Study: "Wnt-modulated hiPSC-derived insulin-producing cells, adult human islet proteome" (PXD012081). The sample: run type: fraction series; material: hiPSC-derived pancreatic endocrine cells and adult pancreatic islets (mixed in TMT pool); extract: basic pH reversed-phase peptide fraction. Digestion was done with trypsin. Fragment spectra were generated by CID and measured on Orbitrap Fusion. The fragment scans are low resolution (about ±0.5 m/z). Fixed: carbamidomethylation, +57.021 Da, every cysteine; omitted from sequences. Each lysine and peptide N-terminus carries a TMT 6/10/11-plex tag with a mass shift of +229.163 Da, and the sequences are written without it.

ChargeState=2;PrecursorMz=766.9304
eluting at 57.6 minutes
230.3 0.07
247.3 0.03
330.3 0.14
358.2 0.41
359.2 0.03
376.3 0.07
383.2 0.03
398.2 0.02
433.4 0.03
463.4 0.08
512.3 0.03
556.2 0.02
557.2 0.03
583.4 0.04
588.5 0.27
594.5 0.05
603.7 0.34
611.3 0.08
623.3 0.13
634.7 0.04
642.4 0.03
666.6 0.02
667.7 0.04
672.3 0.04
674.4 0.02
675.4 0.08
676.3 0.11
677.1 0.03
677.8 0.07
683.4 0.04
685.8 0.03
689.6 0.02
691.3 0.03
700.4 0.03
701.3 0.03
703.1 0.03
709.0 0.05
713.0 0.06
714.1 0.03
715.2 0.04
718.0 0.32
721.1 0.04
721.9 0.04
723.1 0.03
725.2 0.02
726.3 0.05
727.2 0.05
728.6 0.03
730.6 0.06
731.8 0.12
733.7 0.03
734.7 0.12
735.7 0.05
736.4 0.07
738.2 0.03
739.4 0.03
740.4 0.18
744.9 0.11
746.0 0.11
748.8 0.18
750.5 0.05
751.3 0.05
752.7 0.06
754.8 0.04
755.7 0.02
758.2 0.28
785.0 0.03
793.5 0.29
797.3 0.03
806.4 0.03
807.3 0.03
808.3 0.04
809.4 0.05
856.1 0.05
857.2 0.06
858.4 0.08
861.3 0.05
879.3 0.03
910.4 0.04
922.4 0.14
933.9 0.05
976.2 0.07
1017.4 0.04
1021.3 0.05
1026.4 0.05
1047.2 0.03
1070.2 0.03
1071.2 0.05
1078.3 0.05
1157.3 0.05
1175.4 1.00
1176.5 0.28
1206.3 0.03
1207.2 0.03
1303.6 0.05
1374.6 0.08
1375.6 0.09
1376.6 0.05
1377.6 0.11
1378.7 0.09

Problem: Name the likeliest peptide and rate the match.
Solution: QPGVEGLCSK
P(correct): 0.99
Also possible: none found

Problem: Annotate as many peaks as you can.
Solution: [(1175.4, "y9"), (358.2, "b1"), (793.5, "y5"), (758.2, "prec-H2O^2+"), (1176.5, "y9 iso1"), (588.5, "y9^2+"), (740.4, "b5"), (330.3, "a1"), (922.4, "y6"), (623.3, "y3"), (463.4, "y2"), (611.3, "b4"), (376.3, "y1"), (736.4, "y4"), (910.4, "b7"), (583.4, "a4"), (512.3, "b3")]

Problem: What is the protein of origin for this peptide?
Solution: Zinc finger FYVE domain-containing protein 16 (ZFYVE16, Q7Z3T8), residues 856 to 865.